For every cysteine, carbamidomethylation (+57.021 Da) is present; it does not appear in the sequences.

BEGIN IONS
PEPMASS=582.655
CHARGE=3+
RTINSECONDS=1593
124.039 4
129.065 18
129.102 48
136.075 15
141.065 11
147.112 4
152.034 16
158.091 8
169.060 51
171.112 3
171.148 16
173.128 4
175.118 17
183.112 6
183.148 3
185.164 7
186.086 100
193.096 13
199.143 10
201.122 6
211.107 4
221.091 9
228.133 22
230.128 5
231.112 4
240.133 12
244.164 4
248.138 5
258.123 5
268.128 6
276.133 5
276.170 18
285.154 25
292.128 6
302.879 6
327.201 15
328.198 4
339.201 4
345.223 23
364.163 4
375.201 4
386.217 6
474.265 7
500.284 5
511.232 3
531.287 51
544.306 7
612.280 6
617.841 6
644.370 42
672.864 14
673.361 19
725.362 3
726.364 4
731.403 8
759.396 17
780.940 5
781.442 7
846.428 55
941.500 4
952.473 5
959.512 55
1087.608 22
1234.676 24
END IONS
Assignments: 175.12 (y1), 345.22 (y3), 474.27 (y4), 531.29 (y5), 644.37 (y6), 759.40 (y7), 846.43 (y8), 959.51 (y9), 1087.61 (y10), 544.31 (y10 2+), 1234.68 (y11), 617.84 (y11 2+), 731.40 (y13 2+), 780.94 (y14 2+), 186.09 (b2), 285.15 (b3), 328.20 (y3-NH3), 941.50 (y9-H2O), 672.86 (y12-H2O 2+), 673.36 (y12-NH3 2+), 169.06 (b2-NH3), 268.13 (b3-NH3), 158.09 (a2), 171.11 (internal-IG), 171.15 (internal-VV-CO), 173.13 (internal-LS-CO), 183.11 (internal-LS-H2O), 199.14 (internal-VV), 201.12 (internal-LS), 228.13 (internal-QV), 248.14 (internal-QF-CO), 276.13 (internal-QF), 276.17 (internal-FK), 327.20 (internal-QVV), 375.20 (internal-VQF), 781.44 (y14 2+ isotope)
Proposed sequence: GQVVQFKLSDIGEGIR - 0.99
Elemental formula: C77H128N22O24 | Theoretical neutral mass: 1744.9472 Da | Intensity explained: 75% | Protein: Lipoamide acyltransferase component of branched-chain alpha-keto acid dehydrogenase complex, mitochondrial (Dbt, P53395) | Protein's organism: Mus musculus | Measured neutral mass: 1744.943 Da | Specificity: one end was not made by the enzyme | Order taken from the database: G1-Q2, V4-Q5, G14-I15

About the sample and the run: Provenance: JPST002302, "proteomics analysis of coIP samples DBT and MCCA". Source species: Mus musculus. Enzyme: trypsin. Instrument: Q Exactive, HCD.